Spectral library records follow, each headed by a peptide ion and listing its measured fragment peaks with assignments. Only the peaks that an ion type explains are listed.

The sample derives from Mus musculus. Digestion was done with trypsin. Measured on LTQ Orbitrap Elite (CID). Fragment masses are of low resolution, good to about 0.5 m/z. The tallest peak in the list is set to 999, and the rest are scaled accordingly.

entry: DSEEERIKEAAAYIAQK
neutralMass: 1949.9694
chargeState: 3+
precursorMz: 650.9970
ions:
- {mz: 314.16, intensity: 449, assignment: "b3-18"}
- {mz: 459.50, intensity: 425, assignment: "y4"}
- {mz: 622.36, intensity: 986, assignment: "y5"}
- {mz: 645.41, intensity: 620, assignment: "precursor-18(3+)"}
- {mz: 693.40, intensity: 999, assignment: "y6"}
- {mz: 694.57, intensity: 516, assignment: "y6+i"}
- {mz: 746.08, intensity: 542, assignment: "y13(2+)"}
- {mz: 764.59, intensity: 652, assignment: "y7"}
- {mz: 835.61, intensity: 754, assignment: "y8"}
- {mz: 859.40, intensity: 839, assignment: "b7"}
- {mz: 875.46, intensity: 464, assignment: "y15(2+)"}
- {mz: 964.66, intensity: 485, assignment: "y9"}
Chance of being right: 99%